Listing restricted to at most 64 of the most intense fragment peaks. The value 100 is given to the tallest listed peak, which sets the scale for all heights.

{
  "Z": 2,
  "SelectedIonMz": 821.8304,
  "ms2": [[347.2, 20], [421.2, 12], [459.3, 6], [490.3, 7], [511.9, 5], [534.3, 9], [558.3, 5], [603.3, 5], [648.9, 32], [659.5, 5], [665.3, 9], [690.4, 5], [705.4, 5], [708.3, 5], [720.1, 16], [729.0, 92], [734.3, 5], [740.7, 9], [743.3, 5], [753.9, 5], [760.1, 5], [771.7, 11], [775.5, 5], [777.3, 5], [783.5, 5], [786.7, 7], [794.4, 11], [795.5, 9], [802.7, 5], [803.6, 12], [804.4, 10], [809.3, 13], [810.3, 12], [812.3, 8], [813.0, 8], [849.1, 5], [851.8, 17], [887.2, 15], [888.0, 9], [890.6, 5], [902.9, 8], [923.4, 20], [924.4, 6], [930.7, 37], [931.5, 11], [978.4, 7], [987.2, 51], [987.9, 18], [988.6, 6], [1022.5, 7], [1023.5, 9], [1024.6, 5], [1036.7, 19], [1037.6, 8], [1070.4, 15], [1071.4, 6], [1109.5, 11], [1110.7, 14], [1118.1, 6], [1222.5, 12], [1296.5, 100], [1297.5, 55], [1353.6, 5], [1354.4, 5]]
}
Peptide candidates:
1) DAC[+57.0215]PEFEEMLMDR | 99%
PTMs: carbamidomethylation on C3
Elemental formula: C67H103N17O25S3
Calculated mass: 1641.6473 Da
Backbone bonds with an ion: 9 of 12
Source protein: Glycogen [starch] synthase (Q596I1)
Precursor neutral mass: 1641.646 Da
Peak annotations:
m/z 421.2: y3
m/z 534.3: y4
m/z 665.3: y5
m/z 794.4: y6
m/z 923.4: y7
m/z 1070.4: y8
m/z 1296.5: y10
m/z 648.9: y10++
m/z 729.0: y11++
m/z 347.2: b3
m/z 978.4: b8
m/z 1109.5: b9
m/z 1222.5: b10
m/z 1353.6: b11
m/z 777.3: y6-NH3
m/z 720.1: b6 or y11-H2O++
m/z 924.4: y7 isotope
m/z 1071.4: y8 isotope
m/z 1297.5: y10 isotope
m/z 1354.4: b11 isotope

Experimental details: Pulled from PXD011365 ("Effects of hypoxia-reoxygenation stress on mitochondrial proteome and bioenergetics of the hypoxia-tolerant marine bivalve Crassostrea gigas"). Origin (species): Magallana gigas. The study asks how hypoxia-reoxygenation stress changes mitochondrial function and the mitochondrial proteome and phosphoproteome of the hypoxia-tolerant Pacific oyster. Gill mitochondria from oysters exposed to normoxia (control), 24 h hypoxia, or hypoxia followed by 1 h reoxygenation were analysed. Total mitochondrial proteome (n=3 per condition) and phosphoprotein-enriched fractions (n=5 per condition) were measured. The sample: material: gill mitochondria; extract: phosphoprotein-enriched mitochondrial proteins. Digest: trypsin. MS2 resolution: low (0.5 m/z tolerance).